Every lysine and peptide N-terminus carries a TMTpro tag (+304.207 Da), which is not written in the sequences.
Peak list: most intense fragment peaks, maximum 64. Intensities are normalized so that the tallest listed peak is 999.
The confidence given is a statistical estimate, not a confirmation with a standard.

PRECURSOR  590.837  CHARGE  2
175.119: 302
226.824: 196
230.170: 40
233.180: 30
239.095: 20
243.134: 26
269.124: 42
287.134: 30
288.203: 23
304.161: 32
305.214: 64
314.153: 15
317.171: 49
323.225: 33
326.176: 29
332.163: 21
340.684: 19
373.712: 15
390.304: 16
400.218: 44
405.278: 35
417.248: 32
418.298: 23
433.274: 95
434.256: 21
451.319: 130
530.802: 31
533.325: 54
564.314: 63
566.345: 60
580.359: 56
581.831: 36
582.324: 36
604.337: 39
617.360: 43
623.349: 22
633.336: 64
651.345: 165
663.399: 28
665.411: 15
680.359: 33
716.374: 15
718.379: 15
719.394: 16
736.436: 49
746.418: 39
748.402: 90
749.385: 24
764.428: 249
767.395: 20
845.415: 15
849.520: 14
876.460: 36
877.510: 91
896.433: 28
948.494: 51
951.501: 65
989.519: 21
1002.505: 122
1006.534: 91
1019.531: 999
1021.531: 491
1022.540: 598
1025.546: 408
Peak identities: y1 +R (175.119), y2 +E (304.161), y3 +L (417.248), y5 +SL (617.360), y6 +M (748.402), b1 +Q (433.274), b2 +M (564.314), b3 +S (651.345), b4 +L (764.428), b5 +L (877.510), y2-NH3 (287.134), y3-NH3 (400.218), b3-H2O (633.336), b4-H2O (746.418), a1 (405.278), a3 (623.349), a4 (736.436), a5 (849.520), parent-H2O^2 (581.831), parent-NH3^2 (582.324), int. MSL-H2O (314.153), int. MSL (332.163), cleaved tag (305.214)
Proposed peptides: {"QMSLLER": "98%"}
PTMs: only the fixed ones
Elemental formula: C44[13C]7H90N12[15N]2O15S
Intensity explained: 29%
Bonds covered: 6 of 6
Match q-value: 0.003
Precursor neutral mass: 1179.659 Da

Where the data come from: The digest was prepared with trypsin. Acquisition was done on Orbitrap Fusion Lumos.